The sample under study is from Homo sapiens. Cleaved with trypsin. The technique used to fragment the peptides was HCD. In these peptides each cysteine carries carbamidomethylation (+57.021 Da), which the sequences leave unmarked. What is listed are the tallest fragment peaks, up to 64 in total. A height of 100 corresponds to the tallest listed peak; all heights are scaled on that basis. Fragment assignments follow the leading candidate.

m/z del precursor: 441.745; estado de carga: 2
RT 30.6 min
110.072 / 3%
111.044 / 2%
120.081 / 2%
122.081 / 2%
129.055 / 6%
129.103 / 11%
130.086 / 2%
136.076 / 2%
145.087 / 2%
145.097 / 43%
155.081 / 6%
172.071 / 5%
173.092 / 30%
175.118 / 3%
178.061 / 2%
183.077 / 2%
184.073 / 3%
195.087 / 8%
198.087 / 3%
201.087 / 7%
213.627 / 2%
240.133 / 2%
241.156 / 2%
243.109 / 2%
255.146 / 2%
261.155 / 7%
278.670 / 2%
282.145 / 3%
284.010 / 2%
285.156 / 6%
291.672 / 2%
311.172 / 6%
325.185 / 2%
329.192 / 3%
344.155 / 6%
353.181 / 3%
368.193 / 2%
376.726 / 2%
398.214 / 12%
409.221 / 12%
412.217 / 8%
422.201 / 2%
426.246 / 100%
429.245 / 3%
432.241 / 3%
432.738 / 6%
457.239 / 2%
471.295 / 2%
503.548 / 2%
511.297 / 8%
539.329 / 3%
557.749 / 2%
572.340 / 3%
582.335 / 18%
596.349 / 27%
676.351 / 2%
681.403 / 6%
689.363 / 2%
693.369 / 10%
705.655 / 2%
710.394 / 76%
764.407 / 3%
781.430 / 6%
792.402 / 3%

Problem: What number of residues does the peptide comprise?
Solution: The peptide has 9 residues.

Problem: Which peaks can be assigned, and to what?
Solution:
- y1 +R, 175.118
- y3 +GP, 329.192
- y4 +P, 426.246
- y4^2+, 213.627
- y5 +L, 539.329
- y6 +G, 596.349
- y7 +N, 710.394
- y8 +A, 781.430
- b2 +TA, 173.092
- b4 +NG, 344.155
- b5 +L, 457.239
- y2-NH3, 255.146
- y4-NH3, 409.221
- y7-NH3, 693.369
- y8-NH3, 764.407
- b2-H2O, 155.081
- a2, 145.097
- a5, 429.245
- prec-H2O^2+, 432.738
- internal NG, 172.071
- internal ANG, 243.109
- internal NGL, 285.156
- internal GLPG, 325.185

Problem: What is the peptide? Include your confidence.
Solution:
  TANGLPGPR | 99%

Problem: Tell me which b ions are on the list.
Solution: b2, b4 and b5.

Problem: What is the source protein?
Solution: GAS2-like protein 1 (GAS2L1, Q99501), residues 586 to 594.